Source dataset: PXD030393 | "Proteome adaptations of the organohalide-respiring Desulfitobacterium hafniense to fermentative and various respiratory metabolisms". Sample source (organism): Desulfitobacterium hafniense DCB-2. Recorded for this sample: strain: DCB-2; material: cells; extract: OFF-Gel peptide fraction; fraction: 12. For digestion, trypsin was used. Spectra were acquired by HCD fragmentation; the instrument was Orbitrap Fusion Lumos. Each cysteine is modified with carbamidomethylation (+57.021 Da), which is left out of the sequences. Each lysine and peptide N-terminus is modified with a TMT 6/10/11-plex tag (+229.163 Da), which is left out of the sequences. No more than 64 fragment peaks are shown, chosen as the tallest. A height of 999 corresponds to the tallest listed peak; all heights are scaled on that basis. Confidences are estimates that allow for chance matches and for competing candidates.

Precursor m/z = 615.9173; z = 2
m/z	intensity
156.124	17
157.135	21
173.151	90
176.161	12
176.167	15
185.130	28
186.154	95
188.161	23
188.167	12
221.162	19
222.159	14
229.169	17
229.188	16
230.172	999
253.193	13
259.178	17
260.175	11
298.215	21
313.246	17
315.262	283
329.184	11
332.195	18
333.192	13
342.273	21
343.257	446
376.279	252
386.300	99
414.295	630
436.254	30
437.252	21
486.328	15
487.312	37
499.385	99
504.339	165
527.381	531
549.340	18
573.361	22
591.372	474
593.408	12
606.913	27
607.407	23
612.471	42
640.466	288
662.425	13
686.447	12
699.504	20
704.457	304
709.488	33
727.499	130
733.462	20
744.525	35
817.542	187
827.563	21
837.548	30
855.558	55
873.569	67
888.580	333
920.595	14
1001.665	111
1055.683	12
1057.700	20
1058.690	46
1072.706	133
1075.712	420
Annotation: 230.17 tag ion, 414.30 b2, 527.38 b3, 591.37 y3, 343.26 b1, 888.58 y6, 704.46 y4, 640.47 b4, 315.26 a1, 376.28 y1, 817.54 y5, 504.34 y2, 727.50 b5, 499.39 a3, 386.30 a2, 855.56 b6, 612.47 a4, 487.31 y2-NH3, 709.49 b5-H2O, 837.55 b6-H2O, 185.13 internal AL, 606.91 precursor-H2O²⁺, 607.41 precursor-NH3²⁺, 573.36 y3-H2O, 157.14 internal AL-CO, 827.56 a6, 298.22 internal ALL, 699.50 a5, 486.33 y2-H2O, 686.45 y4-H2O, 329.18 internal LSQ
Candidate: LALLSQK
Probability correct: 99%
Chemical formula: C51[13C]8H105N11[15N]2O14 | Error: +7.1 ppm | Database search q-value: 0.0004 | Protein's organism: Desulfitobacterium hafniense | Neutral mass: 1229.820 Da